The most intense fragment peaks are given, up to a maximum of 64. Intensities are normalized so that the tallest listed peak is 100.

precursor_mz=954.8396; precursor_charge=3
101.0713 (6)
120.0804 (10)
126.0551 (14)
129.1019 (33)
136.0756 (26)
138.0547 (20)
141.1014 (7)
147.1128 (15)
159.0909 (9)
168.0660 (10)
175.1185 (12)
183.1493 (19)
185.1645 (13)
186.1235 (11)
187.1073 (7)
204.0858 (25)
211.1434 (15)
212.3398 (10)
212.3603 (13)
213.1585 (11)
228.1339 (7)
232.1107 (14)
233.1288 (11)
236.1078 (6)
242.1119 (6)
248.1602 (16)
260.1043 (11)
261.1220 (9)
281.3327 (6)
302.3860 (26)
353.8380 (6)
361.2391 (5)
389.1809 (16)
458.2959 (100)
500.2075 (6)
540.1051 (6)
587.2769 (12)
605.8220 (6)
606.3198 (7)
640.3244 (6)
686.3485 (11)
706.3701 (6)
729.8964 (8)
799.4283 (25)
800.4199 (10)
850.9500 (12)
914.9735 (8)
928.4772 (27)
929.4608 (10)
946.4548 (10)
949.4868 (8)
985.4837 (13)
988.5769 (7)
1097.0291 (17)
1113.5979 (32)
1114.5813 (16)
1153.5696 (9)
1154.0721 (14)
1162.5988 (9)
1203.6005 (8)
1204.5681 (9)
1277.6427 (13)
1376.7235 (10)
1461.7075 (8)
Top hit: SRDVEVLEGKPIYVDC(+71.04)FGNLVPLTK - strong
Modified residues: propionamide on C16; Formula: C129H208N32O39S; Theoretical neutral mass: 2861.4997 Da; Cleavages seen: 17 of 24; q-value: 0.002; Measured neutral mass: 2861.497 Da; Stretches of unproven order: S1-E5, I12-Y13, F17-N19
Peaks accounted for: 120.0804 F immonium | 129.1019 y(1)-18 | 136.0756 Y immonium | 147.1128 y(1) | 183.1493 int PI-28 | 185.1645 int VL-28 | 186.1235 int GK | 211.1434 int PI | 213.1585 int VL | 228.1339 int NL | 248.1602 y(2) | 361.2391 y(3) | 458.2959 y(4) | 587.2769 b(5) | 605.8220 b(11)^2+ | 606.3198 b(11)^2+ isotope | 686.3485 b(6) | 799.4283 b(7) | 800.4199 b(7) isotope | 850.9500 b(15)^2+ | 928.4772 b(8) | 929.4608 b(16)-17^2+ | 985.4837 b(9) | 988.5769 y(9) | 1097.0291 b(19)^2+ | 1113.5979 b(10) | 1153.5696 b(20)^2+ | 1154.0721 b(20)^2+ isotope | 1162.5988 y(10) | 1277.6427 y(11) | 1376.7235 y(12)

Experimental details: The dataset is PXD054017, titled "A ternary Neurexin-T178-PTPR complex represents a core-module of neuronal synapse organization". The study's record names Mus musculus and Rattus norvegicus. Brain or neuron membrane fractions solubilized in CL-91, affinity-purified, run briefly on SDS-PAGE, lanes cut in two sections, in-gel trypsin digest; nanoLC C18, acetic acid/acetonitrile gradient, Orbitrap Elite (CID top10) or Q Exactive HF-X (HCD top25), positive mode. The sample: material: brain membrane fraction; treatment: none (input membranes); method: Q Exactive HF-X, HCD top25. Proteolysis was carried out with trypsin. Tandem mass spectra were obtained by HCD.